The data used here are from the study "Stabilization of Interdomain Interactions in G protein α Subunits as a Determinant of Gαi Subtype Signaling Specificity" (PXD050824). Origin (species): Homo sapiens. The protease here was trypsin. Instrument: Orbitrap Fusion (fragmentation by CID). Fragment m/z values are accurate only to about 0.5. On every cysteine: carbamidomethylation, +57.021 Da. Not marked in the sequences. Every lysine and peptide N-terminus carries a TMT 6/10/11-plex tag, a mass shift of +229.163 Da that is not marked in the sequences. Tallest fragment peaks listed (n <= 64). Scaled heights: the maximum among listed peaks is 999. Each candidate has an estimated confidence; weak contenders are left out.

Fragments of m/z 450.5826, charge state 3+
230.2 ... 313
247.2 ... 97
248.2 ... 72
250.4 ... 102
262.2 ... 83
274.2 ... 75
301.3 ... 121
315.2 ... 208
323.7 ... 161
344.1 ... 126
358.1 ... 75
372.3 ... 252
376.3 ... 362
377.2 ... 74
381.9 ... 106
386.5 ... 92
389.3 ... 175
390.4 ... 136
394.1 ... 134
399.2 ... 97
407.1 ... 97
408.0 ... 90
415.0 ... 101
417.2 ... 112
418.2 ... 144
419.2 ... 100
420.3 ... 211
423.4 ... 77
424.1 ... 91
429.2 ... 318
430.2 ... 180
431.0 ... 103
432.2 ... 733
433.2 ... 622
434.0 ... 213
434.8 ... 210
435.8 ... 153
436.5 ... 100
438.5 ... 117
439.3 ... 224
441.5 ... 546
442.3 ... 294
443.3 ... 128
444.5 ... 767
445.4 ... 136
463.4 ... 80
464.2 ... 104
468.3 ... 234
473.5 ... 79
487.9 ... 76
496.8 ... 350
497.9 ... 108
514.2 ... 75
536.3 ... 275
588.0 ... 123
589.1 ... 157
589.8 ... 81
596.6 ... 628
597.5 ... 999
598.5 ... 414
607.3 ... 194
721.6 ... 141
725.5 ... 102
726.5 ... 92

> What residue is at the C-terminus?
Lysine, i.e. K.

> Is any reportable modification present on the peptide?
No, there is none to report.

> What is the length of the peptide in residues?
Length: 7 residues.

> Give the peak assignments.
b3++ = 315.2; b4++ = 372.3; y1 = 376.3; y1 isotope = 377.2; precursor-H2O+++ = 444.5; b6++ = 487.9; y2 = 536.3; y3 = 607.3

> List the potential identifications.
1) RNENACK (confidence 0.98)